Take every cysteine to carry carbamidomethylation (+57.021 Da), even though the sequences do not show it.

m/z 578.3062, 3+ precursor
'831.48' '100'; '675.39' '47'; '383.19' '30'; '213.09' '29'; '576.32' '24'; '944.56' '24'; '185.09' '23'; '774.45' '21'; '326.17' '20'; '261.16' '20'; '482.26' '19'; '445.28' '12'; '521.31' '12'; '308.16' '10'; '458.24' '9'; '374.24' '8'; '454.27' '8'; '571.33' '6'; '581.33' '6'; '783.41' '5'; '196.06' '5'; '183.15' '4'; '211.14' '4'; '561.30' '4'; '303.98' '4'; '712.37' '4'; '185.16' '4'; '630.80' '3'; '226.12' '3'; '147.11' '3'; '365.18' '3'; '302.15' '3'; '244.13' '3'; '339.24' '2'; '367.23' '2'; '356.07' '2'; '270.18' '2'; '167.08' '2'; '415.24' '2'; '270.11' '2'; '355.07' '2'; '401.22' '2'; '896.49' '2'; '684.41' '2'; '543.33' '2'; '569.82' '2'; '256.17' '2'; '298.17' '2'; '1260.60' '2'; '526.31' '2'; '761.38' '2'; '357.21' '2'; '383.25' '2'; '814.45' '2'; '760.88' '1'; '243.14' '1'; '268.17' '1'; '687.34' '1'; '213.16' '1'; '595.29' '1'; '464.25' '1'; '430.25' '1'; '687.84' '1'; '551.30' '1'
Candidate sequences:
1) LVFLASEGDHLQFTR, probability 90%
Formula: C79H121N21O23
Calculated monoisotopic mass: 1731.8944 Da
Matched intensity: 4%
Cleavages seen: 6 of 14
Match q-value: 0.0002
Precursor neutral mass: 1731.897 Da
Order not fixed by the main ion series: L1-V2, S6-D9, H10-L11, Q12-R15
Ions assigned: a2 (185.16), y11^2 (630.80), y6^2 (401.22), y11 (1260.60), y13^2 isotope (761.38), y13^2 (760.88), y12^2 (687.34), b2 (213.16), y10^2 (595.29), y4 (551.30)
Another precursor seems to contribute: DPLGVVMAINK/2 at m/z 578.82, with y1 (147.11), b2 (213.09), y2 (261.16), b3 (326.17), y3 (374.24), b4 (383.19), y4 (445.28), b5 (482.26), y5 (576.32), b6 (581.33), y6 (675.39), b7 (712.37), y7 (774.45), b8 (783.41), y8 (831.48), b9 (896.49), y9 (944.56)

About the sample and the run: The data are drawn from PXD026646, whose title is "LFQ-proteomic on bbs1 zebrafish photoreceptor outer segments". The biological material was derived from Danio rerio. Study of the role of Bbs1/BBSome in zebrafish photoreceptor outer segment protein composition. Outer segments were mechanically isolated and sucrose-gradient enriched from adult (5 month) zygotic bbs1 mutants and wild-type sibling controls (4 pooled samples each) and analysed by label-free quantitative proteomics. The sample: material: photoreceptor outer segments (retina); genotype: bbs1 knockout; time: adult, 5 months; extract: sucrose gradient enriched outer segments. Protease: trypsin. Instrument: Q Exactive HF, HCD.